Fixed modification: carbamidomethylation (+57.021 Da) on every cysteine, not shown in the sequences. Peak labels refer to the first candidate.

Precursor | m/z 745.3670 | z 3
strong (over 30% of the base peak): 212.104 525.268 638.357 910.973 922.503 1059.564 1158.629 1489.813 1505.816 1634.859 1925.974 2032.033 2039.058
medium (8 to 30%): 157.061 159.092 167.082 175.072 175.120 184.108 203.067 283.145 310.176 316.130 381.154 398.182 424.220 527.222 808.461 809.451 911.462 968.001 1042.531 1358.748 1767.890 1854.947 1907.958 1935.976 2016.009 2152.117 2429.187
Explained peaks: immonium W at 159.09; a2+ at 175.07; internal-PN-CO at 184.11; b2+ at 203.07; internal-PN at 212.10; y2+ at 310.18; internal-WE at 316.13; internal-PNW at 398.18; y3+ at 424.22; y4+ at 525.27; y5+ at 638.36; y7+ at 808.46; y15++ at 910.97; y8+ at 922.50; y16++ at 968.00; y9-NH3+ at 1042.53; y9+ at 1059.56; y10+ at 1158.63; y12+ at 1358.75; y13+ at 1505.82; y14+ at 1634.86; y17+ at 2032.03
Sequences that fit:
- SDPNWEFSIVHNGIITNYK: 99%
Formula: C102H148N26O31
Theoretical neutral mass: 2233.0804 Da
Error: -0.5 ppm
Explained intensity: 67%
Cleavages seen: 14 of 18
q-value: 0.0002
From protein: glutamine--fructose-6-phosphate transaminase (isomerizing) (SMACR_00314, A0A8S9A5X9)
Protein positions: 104-122
Protein's organism: Sordaria macrospora
Observed mass: 2233.079 Da

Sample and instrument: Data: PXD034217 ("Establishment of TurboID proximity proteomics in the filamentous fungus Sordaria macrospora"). The sample is from Sordaria macrospora. Mycelium ground in liquid nitrogen, lysed, SDS-denatured; biotinylated proteins enriched on Strep-Tactin Sepharose, short SDS-PAGE, in-gel trypsin digest, C18 StageTips; nanoLC C18 50 cm, Q Exactive HF, HCD, label-free quantification (MaxQuant). Experimental condition: material: mycelium; medium: Sordaria Westergaard's medium with 50 nM biotin and 40 mg/L arginine; time: 4 days growth; treatment: biotin boost 10 µM, 30 min; extract: biotin affinity purification (Strep-Tactin). Proteins were cut into peptides with trypsin. These spectra were measured on Q Exactive HF. Charge deconvolution was applied to those fragments whose charge was readable.